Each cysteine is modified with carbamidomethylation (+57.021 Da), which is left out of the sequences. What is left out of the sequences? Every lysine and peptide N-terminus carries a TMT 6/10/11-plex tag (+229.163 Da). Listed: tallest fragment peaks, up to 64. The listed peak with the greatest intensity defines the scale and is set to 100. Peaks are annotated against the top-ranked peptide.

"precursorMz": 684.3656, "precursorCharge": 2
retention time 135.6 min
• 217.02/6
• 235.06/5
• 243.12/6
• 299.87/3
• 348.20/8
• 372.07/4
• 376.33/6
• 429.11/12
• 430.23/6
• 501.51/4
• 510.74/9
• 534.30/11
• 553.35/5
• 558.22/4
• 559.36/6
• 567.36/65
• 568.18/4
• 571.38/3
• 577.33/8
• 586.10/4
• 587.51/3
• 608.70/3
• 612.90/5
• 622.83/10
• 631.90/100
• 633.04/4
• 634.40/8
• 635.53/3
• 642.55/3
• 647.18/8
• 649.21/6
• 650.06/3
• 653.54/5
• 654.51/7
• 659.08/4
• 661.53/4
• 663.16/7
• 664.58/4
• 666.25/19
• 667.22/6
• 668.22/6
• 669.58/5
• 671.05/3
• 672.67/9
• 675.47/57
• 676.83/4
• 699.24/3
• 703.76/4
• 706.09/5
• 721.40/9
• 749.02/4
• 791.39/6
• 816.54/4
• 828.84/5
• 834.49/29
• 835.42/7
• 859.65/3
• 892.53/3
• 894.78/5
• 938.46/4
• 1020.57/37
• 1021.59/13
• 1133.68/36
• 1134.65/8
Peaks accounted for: 235.06 [y2 +ES]; 348.20 [y3 +I]; 534.30 [y5 +GE]; 647.18 [y6 +I]; 791.39 [y8 +GS]; 938.46 [y9 +F]; 577.33 [b3 +SLF]; 634.40 [b4 +G]; 721.40 [b5 +S]; 834.49 [b6 +I]; 1020.57 [b8 +GE]; 1133.68 [b9 +I]; 217.02 [y2-H2O]; 559.36 [b3-H2O]; 816.54 [b6-H2O]; 675.47 [precursor-H2O²⁺]; 635.53 [b4 iso1]; 835.42 [b6 iso1]; 1021.59 [b8 iso1]; 1134.65 [b9 iso1]
Proposed peptide: SLFGSIGEIES
Estimated confidence: 0.99
Alternative assignments: none in contention
Theoretical neutral mass: 1366.7183 Da | Precursor mass error: -1.2 ppm | Backbone bonds with an ion: 7 of 10 | Specificity: one end was not made by the enzyme | Stretches of unproven order: S1-L2, G7-E8, E10-S11

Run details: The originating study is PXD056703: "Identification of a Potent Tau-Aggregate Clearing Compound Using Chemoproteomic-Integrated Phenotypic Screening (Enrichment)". The sample originates from Homo sapiens. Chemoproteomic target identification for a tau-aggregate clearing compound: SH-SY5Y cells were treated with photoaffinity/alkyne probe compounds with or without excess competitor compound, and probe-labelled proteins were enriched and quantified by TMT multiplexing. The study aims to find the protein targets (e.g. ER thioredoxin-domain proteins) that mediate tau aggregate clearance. Protein cleavage by trypsin. The spectra come from Orbitrap Fusion Lumos, and fragmentation was by CID. MS2 resolution: low (0.5 m/z tolerance).